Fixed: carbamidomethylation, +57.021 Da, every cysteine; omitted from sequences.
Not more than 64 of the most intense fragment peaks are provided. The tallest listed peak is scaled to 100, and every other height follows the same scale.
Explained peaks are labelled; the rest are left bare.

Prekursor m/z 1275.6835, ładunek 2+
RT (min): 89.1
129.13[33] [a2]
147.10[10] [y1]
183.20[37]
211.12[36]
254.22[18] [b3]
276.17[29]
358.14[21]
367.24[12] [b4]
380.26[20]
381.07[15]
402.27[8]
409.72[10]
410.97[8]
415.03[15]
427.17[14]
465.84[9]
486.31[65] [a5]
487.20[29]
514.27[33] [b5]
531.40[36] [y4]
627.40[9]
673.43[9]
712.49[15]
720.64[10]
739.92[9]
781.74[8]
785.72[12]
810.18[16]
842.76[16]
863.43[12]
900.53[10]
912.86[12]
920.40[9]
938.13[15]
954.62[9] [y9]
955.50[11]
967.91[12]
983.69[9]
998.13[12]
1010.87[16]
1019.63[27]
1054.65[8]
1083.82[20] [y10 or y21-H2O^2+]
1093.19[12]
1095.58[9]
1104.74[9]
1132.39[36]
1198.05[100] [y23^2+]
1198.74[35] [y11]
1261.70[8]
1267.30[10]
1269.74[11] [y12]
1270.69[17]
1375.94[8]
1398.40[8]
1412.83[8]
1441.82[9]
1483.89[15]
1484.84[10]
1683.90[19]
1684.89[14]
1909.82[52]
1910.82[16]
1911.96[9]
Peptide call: GVPIFKPEEAAAAADELGGPVWVVK (0.99)
Mods: none
Error: -0.2 ppm
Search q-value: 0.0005
Protein match: Succinate--CoA ligase [ADP-forming] subunit beta (sucC, A0A1S1P7B2)
Residues: 22-46
Protein's organism: Methylorubrum extorquens
Observed mass: 2549.352 Da

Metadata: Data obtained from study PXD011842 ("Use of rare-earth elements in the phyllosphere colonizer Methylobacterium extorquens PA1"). Source species: Methylorubrum extorquens PA1. Experimental condition: strain: PA1; material: bacterial cells. The protease used was trypsin. The spectra come from Orbitrap Fusion, and fragmentation was by HCD. Fragment masses are of low resolution, good to about 0.5 m/z.